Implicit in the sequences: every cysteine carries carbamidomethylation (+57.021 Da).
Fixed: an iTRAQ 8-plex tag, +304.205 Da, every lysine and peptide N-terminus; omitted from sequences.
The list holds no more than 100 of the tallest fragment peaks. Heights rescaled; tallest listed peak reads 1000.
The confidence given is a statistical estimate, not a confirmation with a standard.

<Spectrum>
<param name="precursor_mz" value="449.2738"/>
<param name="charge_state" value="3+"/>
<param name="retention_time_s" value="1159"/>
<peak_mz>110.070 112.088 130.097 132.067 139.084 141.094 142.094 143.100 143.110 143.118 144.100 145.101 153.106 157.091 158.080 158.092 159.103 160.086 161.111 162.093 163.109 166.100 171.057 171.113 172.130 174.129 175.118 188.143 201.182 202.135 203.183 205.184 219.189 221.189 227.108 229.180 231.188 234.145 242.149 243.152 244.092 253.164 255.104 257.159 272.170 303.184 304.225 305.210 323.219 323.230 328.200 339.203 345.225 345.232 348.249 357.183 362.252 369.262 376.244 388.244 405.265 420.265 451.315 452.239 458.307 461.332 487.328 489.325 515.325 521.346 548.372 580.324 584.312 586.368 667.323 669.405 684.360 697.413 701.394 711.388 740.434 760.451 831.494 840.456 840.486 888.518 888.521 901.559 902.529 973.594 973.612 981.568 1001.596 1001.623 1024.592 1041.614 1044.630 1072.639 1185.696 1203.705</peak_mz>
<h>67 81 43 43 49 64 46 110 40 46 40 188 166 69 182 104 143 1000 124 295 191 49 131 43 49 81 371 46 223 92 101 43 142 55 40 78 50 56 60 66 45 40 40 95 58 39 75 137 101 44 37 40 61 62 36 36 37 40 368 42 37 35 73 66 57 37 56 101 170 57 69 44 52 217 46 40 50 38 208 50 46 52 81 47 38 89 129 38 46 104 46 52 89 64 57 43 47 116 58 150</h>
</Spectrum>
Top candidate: AIRDAGLAVR [99%]
Molecular formula: C51[13C]7H104N19[15N]O16
Monoisotopic mass: 1344.8144 Da
Precursor mass error: -11.0 ppm
Matched intensity: 30%
Cleavages seen: 9 of 9
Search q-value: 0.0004
Species: Mus musculus
Interpreted peaks: y1 = 175.118, y3 = 345.225, y4 = 458.307, y5 = 515.325, y6 = 586.368, y7 = 701.394, b1 = 376.244, b2 = 489.325, b3^2 = 323.219, b4 = 760.451, b5 = 831.494, b6 = 888.521, b7 = 1001.596, b8 = 1072.639, y1-17 = 158.092, y2-17 = 257.159, y3-17 = 328.200, y7-17 = 684.360, y8-17 = 840.456, a1 = 348.249, a2 = 461.332, internal AGL = 242.149, internal DAG = 244.092, intact tag = 305.210

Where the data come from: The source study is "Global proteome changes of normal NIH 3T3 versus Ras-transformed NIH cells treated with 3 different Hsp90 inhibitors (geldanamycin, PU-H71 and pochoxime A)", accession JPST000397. The sample was prepared from Mus musculus. Recorded for this sample: material: cultured fibroblast cells; time: 24 h treatment; medium: DMEM with 10% fetal bovine serum; mixed in run: normal NIH-3T3 and Ras-transformed NIH-3T3 cells treated with vehicle (DMSO), geldanamycin, PU-H71 or pochoxime A. Protease: trypsin. Which instrument? TripleTOF 5600.